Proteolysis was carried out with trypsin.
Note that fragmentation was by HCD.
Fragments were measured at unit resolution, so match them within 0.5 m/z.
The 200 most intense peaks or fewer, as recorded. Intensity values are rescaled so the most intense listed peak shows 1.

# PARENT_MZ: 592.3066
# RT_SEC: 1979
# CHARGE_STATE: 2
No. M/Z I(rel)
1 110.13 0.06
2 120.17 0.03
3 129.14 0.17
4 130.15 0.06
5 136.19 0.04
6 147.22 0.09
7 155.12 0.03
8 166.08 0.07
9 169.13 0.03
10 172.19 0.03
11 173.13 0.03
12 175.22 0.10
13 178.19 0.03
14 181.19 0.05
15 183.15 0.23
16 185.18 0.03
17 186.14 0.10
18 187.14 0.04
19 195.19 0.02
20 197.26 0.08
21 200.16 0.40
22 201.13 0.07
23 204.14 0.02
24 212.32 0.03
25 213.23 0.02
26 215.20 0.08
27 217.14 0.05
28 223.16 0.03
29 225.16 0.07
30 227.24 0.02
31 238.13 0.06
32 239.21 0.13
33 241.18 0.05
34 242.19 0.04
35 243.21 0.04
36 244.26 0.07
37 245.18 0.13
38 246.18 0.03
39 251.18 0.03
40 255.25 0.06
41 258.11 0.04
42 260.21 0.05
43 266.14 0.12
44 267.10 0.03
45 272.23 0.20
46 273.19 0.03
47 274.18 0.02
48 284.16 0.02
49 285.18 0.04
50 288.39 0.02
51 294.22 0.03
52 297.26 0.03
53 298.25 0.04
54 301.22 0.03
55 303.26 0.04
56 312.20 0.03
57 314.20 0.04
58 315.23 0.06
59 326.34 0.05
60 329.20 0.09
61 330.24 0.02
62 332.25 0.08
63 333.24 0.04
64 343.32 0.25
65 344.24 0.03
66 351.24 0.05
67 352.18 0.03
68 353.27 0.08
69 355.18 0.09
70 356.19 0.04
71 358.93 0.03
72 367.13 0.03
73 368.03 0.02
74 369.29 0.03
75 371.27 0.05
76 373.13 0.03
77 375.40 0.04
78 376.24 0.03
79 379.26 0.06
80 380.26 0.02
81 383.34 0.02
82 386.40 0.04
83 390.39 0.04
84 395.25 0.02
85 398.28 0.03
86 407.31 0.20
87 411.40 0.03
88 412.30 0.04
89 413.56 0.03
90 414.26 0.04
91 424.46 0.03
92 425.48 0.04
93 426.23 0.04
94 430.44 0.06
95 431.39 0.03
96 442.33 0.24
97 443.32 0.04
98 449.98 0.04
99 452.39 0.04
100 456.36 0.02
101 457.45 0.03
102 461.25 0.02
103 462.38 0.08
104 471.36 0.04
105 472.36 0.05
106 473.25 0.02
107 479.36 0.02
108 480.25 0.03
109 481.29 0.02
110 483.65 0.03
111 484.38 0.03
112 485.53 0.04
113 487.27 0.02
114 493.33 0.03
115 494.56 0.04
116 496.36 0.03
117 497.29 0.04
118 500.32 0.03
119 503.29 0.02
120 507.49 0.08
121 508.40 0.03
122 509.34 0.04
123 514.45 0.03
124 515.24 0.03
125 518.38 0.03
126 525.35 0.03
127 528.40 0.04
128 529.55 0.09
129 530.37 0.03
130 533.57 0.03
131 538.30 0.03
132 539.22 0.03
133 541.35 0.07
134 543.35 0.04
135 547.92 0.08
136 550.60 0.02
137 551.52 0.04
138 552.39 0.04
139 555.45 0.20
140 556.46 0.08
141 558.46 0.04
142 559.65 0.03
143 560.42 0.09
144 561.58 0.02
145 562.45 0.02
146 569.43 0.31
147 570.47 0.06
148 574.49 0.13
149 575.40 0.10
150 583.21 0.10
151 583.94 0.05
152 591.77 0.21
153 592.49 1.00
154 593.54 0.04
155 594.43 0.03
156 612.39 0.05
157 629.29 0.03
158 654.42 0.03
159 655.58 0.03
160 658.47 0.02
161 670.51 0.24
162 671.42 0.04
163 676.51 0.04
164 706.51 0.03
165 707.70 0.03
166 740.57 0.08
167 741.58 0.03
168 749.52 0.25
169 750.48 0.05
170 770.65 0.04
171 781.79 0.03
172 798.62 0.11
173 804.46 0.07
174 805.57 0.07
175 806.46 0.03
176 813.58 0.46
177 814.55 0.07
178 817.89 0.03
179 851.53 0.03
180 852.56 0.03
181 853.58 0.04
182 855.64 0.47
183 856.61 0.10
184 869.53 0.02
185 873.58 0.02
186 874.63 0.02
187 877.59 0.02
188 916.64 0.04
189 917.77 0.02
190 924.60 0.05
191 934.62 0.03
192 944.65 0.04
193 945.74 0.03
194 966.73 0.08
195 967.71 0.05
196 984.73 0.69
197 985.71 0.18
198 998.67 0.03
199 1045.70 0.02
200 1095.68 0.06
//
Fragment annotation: 175.22: y1 | 272.23: y2 | 343.32: y3 | 442.33: y4 | 555.45: y5 | 670.51: y6 | 798.62: y7 | 855.64: y8 | 984.73: y9 | 200.16: b2 | 329.20: b3 | 629.29: b6 | 255.25: y2-NH3 | 183.15: b2-NH3 | 312.20: b3-NH3 | 369.29: b4-NH3 | 496.36: b5-H2O | 497.29: b5-NH3 | 172.19: a2 | 301.22: a3 | 443.32: y4 iso1 | 556.46: y5 iso1 | 671.42: y6 iso1 | 856.61: y8 iso1 | 985.71: y9 iso1
Possible peptides:
1. AQEGQDIVAPR (confidence 99%)
Modifications: none
Mass error: -0.6 ppm
Share of listed intensity explained: 29%
Bond coverage: 9 of 10
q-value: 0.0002
Protein match: Citrate synthase (gltA, Q9RWB2)
Organism: Deinococcus radiodurans